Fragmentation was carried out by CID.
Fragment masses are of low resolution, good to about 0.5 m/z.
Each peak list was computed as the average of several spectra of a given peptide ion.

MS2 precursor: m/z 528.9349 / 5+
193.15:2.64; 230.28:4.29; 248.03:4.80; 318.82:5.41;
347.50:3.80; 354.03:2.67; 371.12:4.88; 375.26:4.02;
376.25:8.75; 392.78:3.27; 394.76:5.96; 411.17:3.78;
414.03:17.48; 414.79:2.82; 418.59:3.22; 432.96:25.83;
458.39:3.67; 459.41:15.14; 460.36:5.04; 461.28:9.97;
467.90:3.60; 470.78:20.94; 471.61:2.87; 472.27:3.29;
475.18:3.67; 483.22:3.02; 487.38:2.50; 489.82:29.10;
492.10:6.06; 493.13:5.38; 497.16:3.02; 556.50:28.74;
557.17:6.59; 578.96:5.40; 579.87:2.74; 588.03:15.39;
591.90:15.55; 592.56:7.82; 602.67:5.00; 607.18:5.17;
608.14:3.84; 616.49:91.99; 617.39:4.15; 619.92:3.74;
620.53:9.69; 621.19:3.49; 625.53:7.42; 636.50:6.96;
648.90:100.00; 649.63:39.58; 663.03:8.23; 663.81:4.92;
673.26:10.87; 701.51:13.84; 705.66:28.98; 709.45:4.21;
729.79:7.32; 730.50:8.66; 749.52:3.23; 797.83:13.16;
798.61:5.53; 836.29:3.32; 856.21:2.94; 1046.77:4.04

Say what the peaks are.
- y1, 376.25
- y3, 636.50
- y4, 749.52
- y7, 1046.77
- y8^2, 588.03
- y9^2, 616.49
- y10^2, 673.26
- y11^2, 701.51
- b7^2, 556.50
- b8^2, 591.90
- b9^2, 620.53
- b10^2, 648.90
- b11^2, 705.66
- b13^2, 797.83

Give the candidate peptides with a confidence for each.
(+229.16)-K(+229.16)VAILGAAGGIGQPLSLLM(+15.99)K(+229.16)
ID confidence: 99%

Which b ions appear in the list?
b7, b8, b9, b10, b11 and b13.

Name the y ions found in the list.
y1, y3, y4, y7, y8, y9, y10 and y11.

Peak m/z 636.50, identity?
m/z 636.50 corresponds to y3, i.e. the last 3 residues (LMK), charge 1+.